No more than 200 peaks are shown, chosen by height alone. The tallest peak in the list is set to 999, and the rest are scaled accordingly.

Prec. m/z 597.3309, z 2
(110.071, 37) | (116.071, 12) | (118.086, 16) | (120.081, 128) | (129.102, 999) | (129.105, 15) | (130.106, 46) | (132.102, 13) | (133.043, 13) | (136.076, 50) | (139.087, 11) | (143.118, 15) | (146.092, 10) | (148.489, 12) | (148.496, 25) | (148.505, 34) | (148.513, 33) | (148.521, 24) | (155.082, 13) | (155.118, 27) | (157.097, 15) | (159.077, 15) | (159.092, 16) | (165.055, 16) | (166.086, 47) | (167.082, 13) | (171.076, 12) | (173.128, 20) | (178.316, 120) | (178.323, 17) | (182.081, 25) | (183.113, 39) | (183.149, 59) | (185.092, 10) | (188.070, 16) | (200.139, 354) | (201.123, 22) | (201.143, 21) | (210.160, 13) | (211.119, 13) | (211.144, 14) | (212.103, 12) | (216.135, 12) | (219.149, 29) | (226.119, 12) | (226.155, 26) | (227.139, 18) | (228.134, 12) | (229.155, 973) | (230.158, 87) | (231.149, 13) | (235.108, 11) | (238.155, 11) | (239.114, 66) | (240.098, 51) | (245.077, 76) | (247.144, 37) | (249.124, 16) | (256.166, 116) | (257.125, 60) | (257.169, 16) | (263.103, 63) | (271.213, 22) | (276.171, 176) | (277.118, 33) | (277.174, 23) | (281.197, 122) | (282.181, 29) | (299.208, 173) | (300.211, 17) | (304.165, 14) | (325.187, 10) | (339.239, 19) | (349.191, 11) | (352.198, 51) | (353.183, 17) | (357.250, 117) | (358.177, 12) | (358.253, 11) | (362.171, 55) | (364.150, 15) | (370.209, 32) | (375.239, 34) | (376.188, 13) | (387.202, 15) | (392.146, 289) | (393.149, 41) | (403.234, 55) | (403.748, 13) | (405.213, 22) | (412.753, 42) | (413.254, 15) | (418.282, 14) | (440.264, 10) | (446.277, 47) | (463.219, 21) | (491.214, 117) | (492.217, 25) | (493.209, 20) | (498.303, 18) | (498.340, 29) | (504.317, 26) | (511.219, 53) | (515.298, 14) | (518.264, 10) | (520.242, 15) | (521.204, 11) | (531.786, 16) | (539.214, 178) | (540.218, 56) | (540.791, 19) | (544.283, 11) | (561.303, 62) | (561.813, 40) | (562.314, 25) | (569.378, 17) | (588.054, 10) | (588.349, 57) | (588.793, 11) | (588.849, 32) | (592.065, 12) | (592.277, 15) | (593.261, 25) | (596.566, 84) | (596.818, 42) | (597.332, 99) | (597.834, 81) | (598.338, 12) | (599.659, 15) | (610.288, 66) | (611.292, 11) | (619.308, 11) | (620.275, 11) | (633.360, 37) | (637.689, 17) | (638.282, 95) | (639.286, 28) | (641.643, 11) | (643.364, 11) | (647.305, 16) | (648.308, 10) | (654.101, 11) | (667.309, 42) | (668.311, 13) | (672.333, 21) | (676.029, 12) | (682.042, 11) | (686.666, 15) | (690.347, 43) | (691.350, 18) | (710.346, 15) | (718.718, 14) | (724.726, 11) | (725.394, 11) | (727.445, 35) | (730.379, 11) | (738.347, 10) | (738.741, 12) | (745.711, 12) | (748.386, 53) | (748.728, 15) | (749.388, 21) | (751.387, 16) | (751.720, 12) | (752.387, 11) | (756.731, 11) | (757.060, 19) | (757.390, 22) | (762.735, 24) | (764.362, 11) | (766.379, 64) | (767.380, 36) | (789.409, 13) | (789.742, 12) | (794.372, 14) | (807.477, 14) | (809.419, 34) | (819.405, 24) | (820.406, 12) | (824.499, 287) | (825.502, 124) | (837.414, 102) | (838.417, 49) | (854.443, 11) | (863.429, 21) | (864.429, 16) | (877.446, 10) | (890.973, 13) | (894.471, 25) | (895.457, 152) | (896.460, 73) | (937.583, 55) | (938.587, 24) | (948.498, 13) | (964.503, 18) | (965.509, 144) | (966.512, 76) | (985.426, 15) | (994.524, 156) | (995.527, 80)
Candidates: {"AKVFDEFKPL": "very strong, 99%"}
PTMs: none
Intensity explained: 48%
Cleavages seen: 9 of 9
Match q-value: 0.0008
Protein: Albumin (ALB, P02768)
Residues: 395-404
Neutral mass: 1192.647 Da
Annotation: 229.155 y(2), 200.139 b(2), 392.146 internal FDE, 539.214 internal FDEF, 299.208 b(3), 994.524 y(8), 895.457 y(7), 965.509 b(8), 120.081 Imm-F, 281.197 b(3)-H2O, 357.250 y(3), 491.214 internal VFDE, 837.414 b(7), 597.332 precursor(2+), 230.158 y(2) M+1, 597.834 precursor(2+) M+1, 995.527 y(8) M+1, 966.512 b(8) M+1, 896.460 y(7) M+1, 561.303 b(5), 540.218 internal FDEF M+1, 362.171 internal VFD, 748.386 y(6), 838.417 b(7) M+1, 446.277 b(4), 690.347 b(6), 393.149 internal FDE M+1, 561.813 y(9)(2+), 183.113 b(2)-NH3, 633.360 y(5), 809.419 a(7), 375.239 internal KVF, 282.181 b(3)-NH3, 504.317 y(4), 562.314 y(9)(2+) M+1, 492.217 internal VFDE M+1, 819.405 b(7)-H2O, 405.213 internal EFK, 271.213 a(3), 672.333 b(6)-H2O, 749.388 y(6) M+1, 201.143 b(2) M+1, 339.239 y(3)-H2O, 691.350 b(6) M+1, 300.211 b(3) M+1, 531.786 b(9)(2+), 387.202 internal EFK-H2O, 520.242 internal DEFK, 418.282 a(4), 211.144 y(2)-H2O, 132.102 y(1), 598.338 precursor(2+) M+2, 820.406 b(7)-H2O M+1, 358.253 y(3) M+1, 730.379 y(6)-H2O, 877.446 y(7)-H2O

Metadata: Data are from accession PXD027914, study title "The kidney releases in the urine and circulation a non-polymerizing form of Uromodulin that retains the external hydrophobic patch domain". The sample comes from Homo sapiens. Conditions of this sample: method: Orbitrap Fusion Lumos, chymotrypsin digest, EThcD. Proteolysis: chymotrypsin. Tandem mass spectra were obtained by HCD.